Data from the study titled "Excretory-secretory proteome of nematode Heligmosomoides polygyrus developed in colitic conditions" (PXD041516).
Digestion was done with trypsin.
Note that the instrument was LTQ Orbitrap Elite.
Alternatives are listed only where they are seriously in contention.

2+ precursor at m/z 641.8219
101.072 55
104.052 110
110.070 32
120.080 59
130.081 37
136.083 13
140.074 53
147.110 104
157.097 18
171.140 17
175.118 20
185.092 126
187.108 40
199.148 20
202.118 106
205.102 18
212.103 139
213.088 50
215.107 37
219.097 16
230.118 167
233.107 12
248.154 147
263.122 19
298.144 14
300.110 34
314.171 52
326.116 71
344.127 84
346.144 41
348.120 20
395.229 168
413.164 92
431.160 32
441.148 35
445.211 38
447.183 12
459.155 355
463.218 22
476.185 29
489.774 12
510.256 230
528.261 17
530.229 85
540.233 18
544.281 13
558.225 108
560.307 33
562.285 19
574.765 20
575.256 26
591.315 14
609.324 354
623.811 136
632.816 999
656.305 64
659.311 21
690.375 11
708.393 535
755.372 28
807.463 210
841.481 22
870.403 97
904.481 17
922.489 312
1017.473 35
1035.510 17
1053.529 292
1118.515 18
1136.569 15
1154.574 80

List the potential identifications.
1. QTMDVVVDFTK (prob. 0.99)

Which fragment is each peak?
* 395.23 = y3
* 510.26 = y4
* 609.32 = y5
* 708.39 = y6
* 807.46 = y7
* 922.49 = y8
* 1053.53 = y9
* 1154.57 = y10
* 476.19 = b4
* 591.32 = y5-H2O
* 904.48 = y8-H2O
* 1035.51 = y9-H2O
* 1136.57 = y10-H2O
* 212.10 = b2-H2O
* 213.09 = b2-NH3
* 344.13 = b3-NH3
* 459.16 = b4-NH3
* 558.23 = b5-NH3
* 656.31 = b6-H2O
* 755.37 = b7-H2O
* 870.40 = b8-H2O
* 1017.47 = b9-H2O
* 1118.52 = b10-H2O
* 101.07 = a1
* 202.12 = a2
* 632.82 = prec-H2O++
* 314.17 = internal DVV
* 346.14 = internal MDV
* 348.12 = internal TMD
* 445.21 = internal MDVV
* 463.22 = internal VDFT
* 104.05 = M immonium
* 120.08 = F immonium